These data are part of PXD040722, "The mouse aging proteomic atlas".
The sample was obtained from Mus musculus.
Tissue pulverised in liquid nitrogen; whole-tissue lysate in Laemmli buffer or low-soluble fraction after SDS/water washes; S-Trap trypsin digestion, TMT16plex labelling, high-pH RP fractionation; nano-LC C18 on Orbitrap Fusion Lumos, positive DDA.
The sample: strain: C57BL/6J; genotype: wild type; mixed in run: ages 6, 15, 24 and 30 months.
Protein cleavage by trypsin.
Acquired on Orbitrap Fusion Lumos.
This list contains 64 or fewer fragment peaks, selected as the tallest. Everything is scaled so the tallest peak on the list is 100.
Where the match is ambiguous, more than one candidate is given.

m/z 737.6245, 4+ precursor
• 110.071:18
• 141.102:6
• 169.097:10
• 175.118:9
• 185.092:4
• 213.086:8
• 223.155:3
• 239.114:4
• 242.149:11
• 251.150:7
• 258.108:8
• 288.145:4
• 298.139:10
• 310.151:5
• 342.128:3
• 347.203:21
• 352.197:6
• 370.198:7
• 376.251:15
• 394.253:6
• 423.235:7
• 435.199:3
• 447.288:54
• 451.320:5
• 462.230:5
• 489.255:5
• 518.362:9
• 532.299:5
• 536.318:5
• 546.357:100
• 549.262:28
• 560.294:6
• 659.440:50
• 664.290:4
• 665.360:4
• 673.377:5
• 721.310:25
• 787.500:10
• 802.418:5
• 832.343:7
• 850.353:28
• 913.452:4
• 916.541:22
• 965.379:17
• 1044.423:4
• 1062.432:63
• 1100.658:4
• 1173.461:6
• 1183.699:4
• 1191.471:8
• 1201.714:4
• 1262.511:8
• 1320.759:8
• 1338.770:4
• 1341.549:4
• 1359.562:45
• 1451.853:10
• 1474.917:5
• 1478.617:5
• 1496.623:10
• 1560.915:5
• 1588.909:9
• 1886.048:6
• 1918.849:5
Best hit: [TMTpro]-AAVLQELATHLHPAEPDEGDSDATR [very high, 99%]
PTMs: a TMTpro tag on the N-terminus; Chemical formula: C119[13C]7H200N34[15N]2O45; Monoisotopic mass: 2946.4644 Da; Intensity explained: 92%; Bond coverage: 23 of 24; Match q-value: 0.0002; Species: Mus musculus; Precursor neutral mass: 2946.469 Da; Order not shown by the fragments: A23-T24
Fragment annotation:
* 546.357 = b3
* 1062.432 = y10
* 447.288 = b2
* 659.440 = b4
* 1359.562 = y13
* 549.262 = y5
* 850.353 = y8
* 721.310 = y7
* 916.541 = b6
* 347.203 = y3
* 110.071 = immonium H
* 965.379 = y9
* 376.251 = b1
* 242.149 = internal LQ
* 1451.853 = b11
* 298.139 = internal PAE
* 169.097 = internal PA
* 1496.623 = y14
* 787.500 = b5
* 1588.909 = b12
* 175.118 = y1
* 518.362 = a3
* 1262.511 = y12
* 213.086 = internal PD
* 1191.471 = y11
* 258.108 = internal QE
* 1320.759 = b10-18
* 251.150 = internal HL
* 832.343 = y8-18
* 423.235 = internal LATH
* 352.197 = internal THL
* 1886.048 = b15
* 141.102 = internal PA-28
* 1173.461 = y11-18
* 1560.915 = a12
* 462.230 = y4
* 310.151 = internal ATH
* 1918.849 = y18
* 489.255 = internal THLH
* 1478.617 = y14-18
* 1338.770 = b10
* 239.114 = internal TH
* 1044.423 = y10-18
* 1201.714 = b9
* 1341.549 = y13-18
* 185.092 = internal PD-28
* 664.290 = y6
* 1100.658 = b8
* 1183.699 = b9-18
* 435.199 = internal HPAE
* 342.128 = internal EPD
* 223.155 = internal HL-28